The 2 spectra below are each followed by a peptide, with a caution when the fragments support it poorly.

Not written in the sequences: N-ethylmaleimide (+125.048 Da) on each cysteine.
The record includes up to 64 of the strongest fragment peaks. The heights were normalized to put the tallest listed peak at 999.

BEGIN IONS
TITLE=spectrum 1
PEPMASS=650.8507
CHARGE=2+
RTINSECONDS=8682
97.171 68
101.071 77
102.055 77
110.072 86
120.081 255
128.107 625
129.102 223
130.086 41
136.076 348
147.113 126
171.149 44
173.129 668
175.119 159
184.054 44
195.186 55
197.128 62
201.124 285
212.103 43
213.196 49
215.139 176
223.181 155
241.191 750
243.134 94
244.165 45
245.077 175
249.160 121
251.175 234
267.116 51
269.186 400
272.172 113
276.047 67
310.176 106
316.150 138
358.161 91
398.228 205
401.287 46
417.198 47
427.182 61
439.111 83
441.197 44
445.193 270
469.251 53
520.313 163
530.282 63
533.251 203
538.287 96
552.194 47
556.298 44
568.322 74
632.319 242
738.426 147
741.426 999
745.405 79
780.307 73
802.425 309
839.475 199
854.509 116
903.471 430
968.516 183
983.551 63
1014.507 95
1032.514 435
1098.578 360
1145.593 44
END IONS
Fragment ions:
| m/z | ion |
|---|---|
| 102.055 | Imm-E |
| 128.107 | a1 |
| 175.119 | y1 |
| 241.191 | a2 |
| 251.175 | b2-H2O |
| 269.186 | b2 |
| 272.172 | y2 |
| 398.228 | b3 |
| 469.251 | y4-CH4SO |
| 533.251 | y4 |
| 538.287 | b5-H2O |
| 556.298 | b5 |
| 568.322 | y5-CH4SO |
| 632.319 | y5 |
| 738.426 | y7-CH4SO |
| 745.405 | y6 |
| 802.425 | y7 |
| 839.475 | y8-CH4SO |
| 903.471 | y8 |
| 968.516 | y9-CH4SO |
| 1014.507 | y9-H2O |
| 1032.514 | y9 |
| 1145.593 | y10 |
Candidates, best first:
1. (+42.01)-LLETGLVNM(+15.99)PR (confidence 80%)

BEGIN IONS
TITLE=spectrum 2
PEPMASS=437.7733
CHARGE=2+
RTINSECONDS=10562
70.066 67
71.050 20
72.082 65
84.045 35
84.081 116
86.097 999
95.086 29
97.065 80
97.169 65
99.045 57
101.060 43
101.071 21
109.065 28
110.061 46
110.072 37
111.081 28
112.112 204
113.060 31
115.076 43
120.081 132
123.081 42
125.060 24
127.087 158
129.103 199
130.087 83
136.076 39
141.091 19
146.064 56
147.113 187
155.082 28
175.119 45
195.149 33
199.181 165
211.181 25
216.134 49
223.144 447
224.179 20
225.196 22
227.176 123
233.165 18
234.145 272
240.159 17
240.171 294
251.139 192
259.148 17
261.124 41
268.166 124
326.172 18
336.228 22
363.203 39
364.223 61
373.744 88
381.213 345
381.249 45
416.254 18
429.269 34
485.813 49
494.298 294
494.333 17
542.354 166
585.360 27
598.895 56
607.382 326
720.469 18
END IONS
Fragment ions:
| m/z | ion |
|---|---|
| 84.045 | Imm-Q-NH3 |
| 84.081 | Imm-K-NH3 |
| 86.097 | Imm-L/I |
| 101.071 | Imm-Q |
| 120.081 | Imm-F |
| 127.087 | a1 |
| 129.103 | y1-H2O |
| 130.087 | y1-NH3 |
| 147.113 | y1 |
| 155.082 | b1 |
| 199.181 | internal LL-CO |
| 216.134 | y2-H2O |
| 227.176 | internal LL |
| 234.145 | y2 |
| 240.171 | a2 |
| 251.139 | b2-NH3 |
| 268.166 | b2 |
| 363.203 | y3-H2O |
| 364.223 | b3-NH3 |
| 381.213 | y3 |
| 381.249 | b3 |
| 494.298 | y4 |
| 494.333 | b4 |
| 607.382 | y5 |
| 720.469 | y6 |
Candidates, best first:
1. (+26.02)-QLLIFSK (confidence 90%)

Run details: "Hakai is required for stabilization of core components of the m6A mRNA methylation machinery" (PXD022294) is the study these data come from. Species: Drosophila melanogaster. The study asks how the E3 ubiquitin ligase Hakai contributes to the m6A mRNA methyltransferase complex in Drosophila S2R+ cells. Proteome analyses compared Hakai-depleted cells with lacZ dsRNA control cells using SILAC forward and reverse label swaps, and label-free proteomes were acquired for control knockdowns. Sample details: strain: S2R+; material: cells; genotype: control knockdown (lacZ dsRNA). Digestion was done with trypsin. The spectra come from Q Exactive Plus, and fragmentation was by HCD.